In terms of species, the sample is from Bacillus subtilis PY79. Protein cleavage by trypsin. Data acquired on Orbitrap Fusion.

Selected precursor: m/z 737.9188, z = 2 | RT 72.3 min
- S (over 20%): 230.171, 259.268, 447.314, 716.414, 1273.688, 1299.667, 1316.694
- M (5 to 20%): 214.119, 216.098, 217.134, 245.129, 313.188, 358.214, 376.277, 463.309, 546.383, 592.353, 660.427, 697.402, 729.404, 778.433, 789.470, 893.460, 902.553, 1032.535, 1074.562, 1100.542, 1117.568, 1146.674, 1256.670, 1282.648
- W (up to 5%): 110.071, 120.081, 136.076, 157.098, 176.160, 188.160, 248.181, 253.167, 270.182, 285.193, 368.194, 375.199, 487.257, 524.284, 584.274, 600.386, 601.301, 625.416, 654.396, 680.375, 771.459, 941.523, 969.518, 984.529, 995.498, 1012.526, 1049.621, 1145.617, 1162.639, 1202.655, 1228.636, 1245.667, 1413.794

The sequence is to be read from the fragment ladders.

The precursor appears at m/z 737.9188 with charge 2+; its neutral mass is 1473.823 Da.

y ions, from the C-terminus, starting at water plus a proton (19.018):
y1 376.277: +357.259 = K(+229.16)
y2 447.314: +71.037 = A
y3 546.383: +99.069 = V
y4 660.427: +114.044 = N
y5 789.470: +129.043 = E
y6 902.553: +113.083 = L/I
y7 1049.621: +147.068 = F
y8 1146.674: +97.053 = P
What is left from the last y ion to MH+: 328.16 = residues not identified by this step

Result: <gap 328.16>PFLENVAK(+229.16), incomplete where a mass is shown. Each L may be isoleucine.

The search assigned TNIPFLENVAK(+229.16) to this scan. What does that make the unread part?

328.16 Da is TNI, whose residues add up to 328.175.
Total: 1473.839 Da calculated, 1473.823 Da from the precursor.

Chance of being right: 90%
Fragment ions: immonium F (120.081); b2 (216.098); tag ion (230.171); IPF internal (358.214); y1 (376.277); y2 (447.314); PFLE internal (487.257); y3 (546.383); PFLEN internal (601.301); y4 (660.427); y5-18 (771.459); y5 (789.470); y6 (902.553); y7 (1049.621); y8 (1146.674)